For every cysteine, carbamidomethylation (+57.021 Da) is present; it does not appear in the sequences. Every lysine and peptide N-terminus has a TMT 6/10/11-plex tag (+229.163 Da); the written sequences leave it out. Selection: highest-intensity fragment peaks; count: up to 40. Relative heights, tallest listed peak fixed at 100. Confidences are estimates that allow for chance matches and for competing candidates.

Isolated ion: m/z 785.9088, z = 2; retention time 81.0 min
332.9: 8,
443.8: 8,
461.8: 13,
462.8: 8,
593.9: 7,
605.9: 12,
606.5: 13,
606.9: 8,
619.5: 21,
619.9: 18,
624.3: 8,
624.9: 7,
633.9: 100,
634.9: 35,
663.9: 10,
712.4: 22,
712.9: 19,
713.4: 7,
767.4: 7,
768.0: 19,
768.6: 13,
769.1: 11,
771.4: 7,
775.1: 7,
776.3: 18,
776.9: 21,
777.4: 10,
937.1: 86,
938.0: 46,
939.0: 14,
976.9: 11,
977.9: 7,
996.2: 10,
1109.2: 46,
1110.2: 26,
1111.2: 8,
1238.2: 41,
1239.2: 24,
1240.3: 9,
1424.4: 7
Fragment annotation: 332.9 -> y2 | 461.8 -> y3 | 937.1 -> y8 | 633.9 -> b4 | 996.2 -> b8 | 1109.2 -> b9 | 1238.2 -> b10 | 1424.4 -> b11 | 443.8 -> y3-H2O | 712.9 -> b5-H2O | 605.9 -> a4 | 776.9 -> p-H2O++ | 634.9 -> b4 isotope | 938.0 -> y8 isotope | 1110.2 -> b9 isotope | 1239.2 -> b10 isotope
Peptide: AEGFPPPAIEWQ
Estimated confidence: 0.55
Neutral mass: 1569.803 Da

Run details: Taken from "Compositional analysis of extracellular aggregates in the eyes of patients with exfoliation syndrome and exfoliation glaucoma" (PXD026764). The sample was obtained from Homo sapiens. Sample details: material: lens capsule; fraction: 21% acetonitrile elution step. Digestion protease: trypsin. Instrument = Orbitrap Fusion; fragmentation = CID. Fragment tolerance: 0.5 m/z.